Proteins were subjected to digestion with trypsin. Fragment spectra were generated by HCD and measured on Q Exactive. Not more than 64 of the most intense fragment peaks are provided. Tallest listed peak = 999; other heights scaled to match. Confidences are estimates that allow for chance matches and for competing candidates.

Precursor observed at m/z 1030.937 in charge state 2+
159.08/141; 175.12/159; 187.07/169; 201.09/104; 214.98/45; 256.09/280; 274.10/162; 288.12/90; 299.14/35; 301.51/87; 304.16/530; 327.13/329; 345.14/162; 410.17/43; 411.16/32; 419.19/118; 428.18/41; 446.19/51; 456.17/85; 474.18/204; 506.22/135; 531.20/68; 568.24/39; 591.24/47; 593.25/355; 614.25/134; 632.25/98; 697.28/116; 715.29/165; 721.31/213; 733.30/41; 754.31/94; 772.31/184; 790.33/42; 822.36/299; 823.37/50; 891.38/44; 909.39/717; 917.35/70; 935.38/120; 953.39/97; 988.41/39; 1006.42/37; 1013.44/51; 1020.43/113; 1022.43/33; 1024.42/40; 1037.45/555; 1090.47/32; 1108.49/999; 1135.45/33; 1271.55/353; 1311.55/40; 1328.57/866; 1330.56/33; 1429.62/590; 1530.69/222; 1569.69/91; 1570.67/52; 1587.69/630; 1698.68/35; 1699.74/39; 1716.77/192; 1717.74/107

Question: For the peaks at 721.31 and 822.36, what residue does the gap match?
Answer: The two peaks differ by 101.05; this matches threonine (T), residue mass 101.05.

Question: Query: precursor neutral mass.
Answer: Result 2059.859 Da; calc: (m/z − 1.00728) × 2.

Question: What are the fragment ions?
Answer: 175.12 is y(1), 304.16 is y(2), 419.19 is y(3), 506.22 is y(4), 593.25 is y(5), 721.31 is y(6), 822.36 is y(7), 909.39 is y(8), 1037.45 is y(9), 1108.49 is y(10), 1271.55 is y(11), 1328.57 is y(12), 1429.62 is y(13), 1587.69 is y(15), 187.07 is b(2), 274.10 is b(3), 345.14 is b(4), 474.18 is b(5), 531.20 is b(6), 632.25 is b(7), 733.30 is b(8), 790.33 is b(9), 953.39 is b(10), 1024.42 is b(11), 891.38 is y(8)-H2O, 1020.43 is y(9)-NH3, 1090.47 is y(10)-H2O, 1311.55 is y(12)-NH3, 1569.69 is y(15)-H2O, 1570.67 is y(15)-NH3, 256.09 is b(3)-H2O, 327.13 is b(4)-H2O, 456.17 is b(5)-H2O, 614.25 is b(7)-H2O, 715.29 is b(8)-H2O, 772.31 is b(9)-H2O, 935.38 is b(10)-H2O, 1006.42 is b(11)-H2O, 1135.45 is b(12)-NH3, 159.08 is a(2), 446.19 is a(5), 1022.43 is parent-NH3 2+, 201.09 is int. AE, 288.12 is int. SAE

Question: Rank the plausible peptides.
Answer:
* DASAEGTTGYAQSTQSSDER | 0.99